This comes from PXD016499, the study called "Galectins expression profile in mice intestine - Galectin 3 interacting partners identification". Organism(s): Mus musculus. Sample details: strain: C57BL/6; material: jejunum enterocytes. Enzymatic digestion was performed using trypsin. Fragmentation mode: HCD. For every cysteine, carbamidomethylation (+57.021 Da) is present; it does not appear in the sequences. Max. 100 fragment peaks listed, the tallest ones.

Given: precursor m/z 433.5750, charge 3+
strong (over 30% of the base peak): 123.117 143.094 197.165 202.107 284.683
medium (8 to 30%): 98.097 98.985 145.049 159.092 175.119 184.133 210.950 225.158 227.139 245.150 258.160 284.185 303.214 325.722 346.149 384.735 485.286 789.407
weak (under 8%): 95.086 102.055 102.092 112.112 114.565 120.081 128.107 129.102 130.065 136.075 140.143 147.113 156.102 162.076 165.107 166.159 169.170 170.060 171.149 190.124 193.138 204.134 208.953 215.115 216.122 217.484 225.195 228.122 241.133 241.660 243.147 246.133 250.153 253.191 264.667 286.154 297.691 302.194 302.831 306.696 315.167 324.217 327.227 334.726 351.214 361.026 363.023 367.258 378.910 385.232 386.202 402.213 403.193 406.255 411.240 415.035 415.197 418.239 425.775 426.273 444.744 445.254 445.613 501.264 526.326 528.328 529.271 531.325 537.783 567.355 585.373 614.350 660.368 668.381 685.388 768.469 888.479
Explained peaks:
mz,ion
175.119,y(1) +R
303.214,y(2) +K
418.239,y(3) +D
531.325,y(4) +I
660.368,y(5) +E
789.407,y(6) +E
888.479,y(7) +V
444.744,y(7)^2
537.783,y(8)^2 +W
225.158,b(2) +[Delta:H(2)C(2)]-VV
411.240,b(3) +W
386.202,y(6)-18^2
529.271,y(8)-17^2
98.097,a(1)
197.165,a(2)
102.055,immonium E
159.092,immonium W
Candidate: [Delta:H(2)C(2)]-VVWVEEIDKR
ID confidence: 0.35
Other contenders: [Delta:H(2)C(2)]-VVWVEELDKR [0.35]
These differ only by I and L, which have the same mass.
Neutral mass: 1297.703 Da